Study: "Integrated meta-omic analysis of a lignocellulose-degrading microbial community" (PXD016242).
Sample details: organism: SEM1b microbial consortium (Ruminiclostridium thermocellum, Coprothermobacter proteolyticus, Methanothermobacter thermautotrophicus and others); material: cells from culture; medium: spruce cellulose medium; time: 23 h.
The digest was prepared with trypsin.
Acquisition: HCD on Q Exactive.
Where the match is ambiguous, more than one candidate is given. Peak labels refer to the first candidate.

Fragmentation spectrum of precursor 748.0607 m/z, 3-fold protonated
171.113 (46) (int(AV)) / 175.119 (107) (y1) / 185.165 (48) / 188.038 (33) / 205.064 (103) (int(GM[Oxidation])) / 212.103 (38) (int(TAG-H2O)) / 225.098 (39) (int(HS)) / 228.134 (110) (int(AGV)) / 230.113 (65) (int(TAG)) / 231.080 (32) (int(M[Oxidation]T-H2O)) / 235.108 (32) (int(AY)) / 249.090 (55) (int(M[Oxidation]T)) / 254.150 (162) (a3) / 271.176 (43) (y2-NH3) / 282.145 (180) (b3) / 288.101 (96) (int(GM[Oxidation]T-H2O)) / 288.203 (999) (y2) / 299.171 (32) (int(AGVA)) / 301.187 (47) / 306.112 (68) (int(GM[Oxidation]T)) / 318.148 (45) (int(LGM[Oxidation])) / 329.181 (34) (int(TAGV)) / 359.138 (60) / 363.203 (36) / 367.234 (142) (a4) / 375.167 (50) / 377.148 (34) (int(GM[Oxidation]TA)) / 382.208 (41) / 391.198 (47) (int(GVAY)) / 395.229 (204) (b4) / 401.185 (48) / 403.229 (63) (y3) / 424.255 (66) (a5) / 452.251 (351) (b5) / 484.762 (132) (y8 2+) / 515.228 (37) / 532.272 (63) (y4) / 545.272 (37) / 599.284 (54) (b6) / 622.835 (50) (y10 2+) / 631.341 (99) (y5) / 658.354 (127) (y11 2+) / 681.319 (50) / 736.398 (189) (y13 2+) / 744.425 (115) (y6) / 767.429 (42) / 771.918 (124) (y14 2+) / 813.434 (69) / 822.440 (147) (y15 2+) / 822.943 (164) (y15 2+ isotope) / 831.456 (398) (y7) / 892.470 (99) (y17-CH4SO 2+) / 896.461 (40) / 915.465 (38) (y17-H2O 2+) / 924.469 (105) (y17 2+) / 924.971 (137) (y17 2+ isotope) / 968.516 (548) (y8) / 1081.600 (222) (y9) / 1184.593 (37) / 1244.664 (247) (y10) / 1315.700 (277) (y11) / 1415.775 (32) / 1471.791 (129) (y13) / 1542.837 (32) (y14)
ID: [Gln->pyro-Glu]-QAVLGM[Oxidation]TAGVAYIHSLVEDLR (99%)
Mods: cyclisation to pyroglutamate on the N-terminus and oxidation on M6
Elemental formula: C99H160N26O31S
Calculated monoisotopic mass: 2241.1464 Da
From protein: Uncharacterized protein (COPRO5265_1216, B5Y9S5)
Location: 83-103
Taxon: Coprothermobacter proteolyticus
Precursor neutral mass: 2241.160 Da